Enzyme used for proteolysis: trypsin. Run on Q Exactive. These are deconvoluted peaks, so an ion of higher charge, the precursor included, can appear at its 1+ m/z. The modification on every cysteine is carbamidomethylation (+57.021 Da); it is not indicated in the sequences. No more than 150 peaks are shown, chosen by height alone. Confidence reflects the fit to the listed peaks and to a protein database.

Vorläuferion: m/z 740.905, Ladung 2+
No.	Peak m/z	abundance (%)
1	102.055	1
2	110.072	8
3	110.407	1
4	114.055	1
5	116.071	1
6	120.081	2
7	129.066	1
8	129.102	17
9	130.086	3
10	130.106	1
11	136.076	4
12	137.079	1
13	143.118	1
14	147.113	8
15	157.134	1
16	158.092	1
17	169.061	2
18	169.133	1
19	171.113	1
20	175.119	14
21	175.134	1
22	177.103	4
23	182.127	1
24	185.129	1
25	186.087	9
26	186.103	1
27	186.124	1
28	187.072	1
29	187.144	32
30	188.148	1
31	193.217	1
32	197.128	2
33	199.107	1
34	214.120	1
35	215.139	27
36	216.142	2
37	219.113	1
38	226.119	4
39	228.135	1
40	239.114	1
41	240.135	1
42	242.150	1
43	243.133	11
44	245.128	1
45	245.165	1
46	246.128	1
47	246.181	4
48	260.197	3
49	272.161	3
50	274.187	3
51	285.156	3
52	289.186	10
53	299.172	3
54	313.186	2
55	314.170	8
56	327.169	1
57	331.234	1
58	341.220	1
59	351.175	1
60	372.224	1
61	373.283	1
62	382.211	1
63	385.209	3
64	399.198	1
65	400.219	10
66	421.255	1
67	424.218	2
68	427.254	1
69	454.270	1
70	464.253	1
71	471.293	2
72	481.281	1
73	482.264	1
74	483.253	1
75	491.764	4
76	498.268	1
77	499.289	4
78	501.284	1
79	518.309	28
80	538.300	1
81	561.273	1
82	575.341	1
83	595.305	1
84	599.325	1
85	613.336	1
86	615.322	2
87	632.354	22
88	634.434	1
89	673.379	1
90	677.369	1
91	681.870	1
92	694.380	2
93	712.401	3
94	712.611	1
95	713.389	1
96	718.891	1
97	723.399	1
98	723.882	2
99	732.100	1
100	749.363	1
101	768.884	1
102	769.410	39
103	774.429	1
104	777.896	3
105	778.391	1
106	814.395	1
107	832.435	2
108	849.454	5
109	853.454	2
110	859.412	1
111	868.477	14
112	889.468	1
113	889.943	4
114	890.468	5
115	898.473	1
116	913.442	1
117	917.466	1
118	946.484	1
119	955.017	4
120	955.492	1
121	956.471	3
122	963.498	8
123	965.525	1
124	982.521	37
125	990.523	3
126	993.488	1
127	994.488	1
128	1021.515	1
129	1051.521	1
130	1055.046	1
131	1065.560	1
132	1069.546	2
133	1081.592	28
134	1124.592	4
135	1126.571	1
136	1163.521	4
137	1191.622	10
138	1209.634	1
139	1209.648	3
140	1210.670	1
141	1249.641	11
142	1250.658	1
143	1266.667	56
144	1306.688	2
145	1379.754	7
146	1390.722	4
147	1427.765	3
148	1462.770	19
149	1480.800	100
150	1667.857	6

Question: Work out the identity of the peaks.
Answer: y1 +R at 175.119, y2 +V at 274.187, y3 +F at 421.255, y4 +P at 518.309, y5 +N at 632.354, y6 +H at 769.410, y6++ at 385.209, y7 +V at 868.477, y8 +N at 982.521, y8++ at 491.764, y9 +V at 1081.592, y10 +Q at 1209.648, y11 +G at 1266.667, y12 +L at 1379.754, b2 +TL at 215.139, b3 +G at 272.161, b4 +Q at 400.219, b5 +V at 499.289, b6 +N at 613.336, b7 +V at 712.401, b8 +H at 849.454, b9 +N at 963.498, b12 +PFV at 1306.688, y1-NH3 at 158.092, y4-NH3 at 501.284, y5-NH3 at 615.322, y8-NH3++ at 483.253, y11-NH3 at 1249.641, y12-NH3++ at 681.870, b2-H2O at 197.128, b4-H2O at 382.211, b5-H2O at 481.281, b5-NH3 at 482.264, b8-NH3 at 832.435, b9-NH3 at 946.484, b11-H2O++ at 595.305, a2 at 187.144, a4 at 372.224, a5 at 471.293, precursor at 1480.800, int LG-CO at 143.118, int LG at 171.113, int GQ at 186.087, int VN-CO at 186.124, int VN at 214.120, int QV at 228.135, int PF at 245.128, int GQV at 285.156, int LGQ at 299.172, int VNV at 313.186, int NVH at 351.175, int GQVN at 399.198, imm. H at 110.072, imm. F at 120.081, a2 M+1 at 188.148, b2 M+1 at 216.142

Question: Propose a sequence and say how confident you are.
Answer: TLGQVNVHNPFVR - near certain

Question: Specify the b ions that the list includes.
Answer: b2, b3, b4, b5, b6, b7, b8, b9 and b12.

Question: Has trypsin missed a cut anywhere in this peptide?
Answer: No, none.

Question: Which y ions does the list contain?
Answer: y1, y2, y3, y4, y5, y6, y7, y8, y9, y10, y11 and y12.